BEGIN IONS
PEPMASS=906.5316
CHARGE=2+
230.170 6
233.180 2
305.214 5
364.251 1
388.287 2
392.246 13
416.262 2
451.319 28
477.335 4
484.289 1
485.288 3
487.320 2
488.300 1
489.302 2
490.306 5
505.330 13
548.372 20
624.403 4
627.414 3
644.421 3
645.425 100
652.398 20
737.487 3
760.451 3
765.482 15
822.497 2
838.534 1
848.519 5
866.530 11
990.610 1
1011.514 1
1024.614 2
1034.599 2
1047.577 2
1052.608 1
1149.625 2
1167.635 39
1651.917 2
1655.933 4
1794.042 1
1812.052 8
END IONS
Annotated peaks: y1 +K[TMTpro] at 451.319; y2 +P at 548.372; y3 +P at 645.425; y4 +D at 760.451; y6 +TW at 1047.577; b1 +[TMTpro]-S at 392.246; b2 +I at 505.330; b3 +F at 652.398; b4 +L at 765.482; b5 +T at 866.530; b6 +W at 1052.608; b7 +D at 1167.635; y3-H2O at 627.414; b2-H2O at 487.320; b5-H2O at 848.519; b6-H2O at 1034.599; b7-H2O at 1149.625; a1 at 364.251; a2 at 477.335; a3 at 624.403; a4 at 737.487; a5 at 838.534; a6 at 1024.614; precursor at 1812.052; intact tag at 305.214
Top candidate: [TMTpro]-SIFLTWDPPK[TMTpro]
P(correct): 0.99
Modified residues: a TMTpro tag on the N-terminus and a TMTpro tag on K10; Chemical formula: C75[13C]14H136N14[15N]4O21; Precursor error: +0.4 ppm; Explained intensity: 89%; Bonds covered: 9 of 9; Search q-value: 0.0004; Neutral mass: 1811.049 Da; Order not shown by the fragments: none

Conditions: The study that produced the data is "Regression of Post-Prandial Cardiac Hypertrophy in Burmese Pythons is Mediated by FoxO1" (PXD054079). Origin (species): Python bivittatus. Conditions of this sample: material: heart ventricle tissue; mixed: pooled feeding timepoints (TMT multiplex). The digest was prepared with trypsin. Acquisition instrument: Q Exactive HF-X. Note that fragments of known charge are reported as if singly charged.